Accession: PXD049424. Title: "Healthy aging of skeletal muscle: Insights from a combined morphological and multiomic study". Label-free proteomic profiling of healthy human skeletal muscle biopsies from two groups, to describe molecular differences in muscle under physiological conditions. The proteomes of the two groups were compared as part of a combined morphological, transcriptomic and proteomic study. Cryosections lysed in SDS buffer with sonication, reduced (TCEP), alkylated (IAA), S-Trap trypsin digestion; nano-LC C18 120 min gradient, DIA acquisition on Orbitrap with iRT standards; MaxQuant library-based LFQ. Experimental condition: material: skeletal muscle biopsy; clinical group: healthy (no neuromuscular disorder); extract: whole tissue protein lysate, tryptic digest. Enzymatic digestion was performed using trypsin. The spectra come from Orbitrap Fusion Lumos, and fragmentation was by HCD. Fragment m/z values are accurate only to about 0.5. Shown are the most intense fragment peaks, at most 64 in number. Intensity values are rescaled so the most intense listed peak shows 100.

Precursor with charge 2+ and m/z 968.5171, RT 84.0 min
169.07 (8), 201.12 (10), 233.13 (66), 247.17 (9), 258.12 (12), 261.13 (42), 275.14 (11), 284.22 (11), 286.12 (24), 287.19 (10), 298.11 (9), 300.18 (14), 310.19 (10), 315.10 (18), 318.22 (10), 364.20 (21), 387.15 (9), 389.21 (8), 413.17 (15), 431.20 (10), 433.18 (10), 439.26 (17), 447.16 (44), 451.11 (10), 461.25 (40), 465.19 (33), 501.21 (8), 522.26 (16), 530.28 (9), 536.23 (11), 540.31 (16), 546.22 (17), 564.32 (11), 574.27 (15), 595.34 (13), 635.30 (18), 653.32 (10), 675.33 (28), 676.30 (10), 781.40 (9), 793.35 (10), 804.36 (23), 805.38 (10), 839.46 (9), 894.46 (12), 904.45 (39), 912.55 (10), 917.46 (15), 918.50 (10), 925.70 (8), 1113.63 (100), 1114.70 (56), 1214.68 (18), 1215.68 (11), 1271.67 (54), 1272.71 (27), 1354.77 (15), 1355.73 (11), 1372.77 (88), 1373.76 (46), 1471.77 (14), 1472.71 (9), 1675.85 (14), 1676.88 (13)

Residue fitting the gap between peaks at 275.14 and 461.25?
Between the peaks lies a gap of 186.11, matching tryptophan (W), for which the residue mass is 186.08.

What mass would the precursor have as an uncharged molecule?
It comes to 1935.020 Da, via (m/z − 1.00728) × 2.

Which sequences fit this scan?
FICTVTGTPVIETIWQK
Assignment confidence: firm, 99%

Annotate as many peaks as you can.
y2 = 275.14 | y3 = 461.25 | y4 = 574.27 | y5 = 675.33 | y6 = 804.36 | y7 = 917.46 | y9 = 1113.63 | y10 = 1214.68 | y11 = 1271.67 | y12 = 1372.77 | y13 = 1471.77 | y15 = 1675.85 | b2 = 261.13 | b3 = 364.20 | b4 = 465.19 | b5 = 564.32 | y2-NH3 = 258.12 | b4-H2O = 447.16 | b5-H2O = 546.22 | a2 = 233.13 | a5 = 536.23 | y5 isotope = 676.30 | y7 isotope = 918.50 | y9 isotope = 1114.70 | y10 isotope = 1215.68 | y11 isotope = 1272.71 | y12 isotope = 1373.76 | y13 isotope = 1472.71 | y15 isotope = 1676.88

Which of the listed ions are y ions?
y2, y3, y4, y5, y6, y7, y9, y10, y11, y12, y13 and y15.

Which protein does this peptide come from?
Titin (TTN, Q8WZ42), residues 4497 to 4513.

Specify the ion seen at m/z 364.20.
For m/z 364.20, the assignment is b3: the first 3 residues (FIC), charge 1+.

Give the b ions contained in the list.
b2, b3, b4 and b5.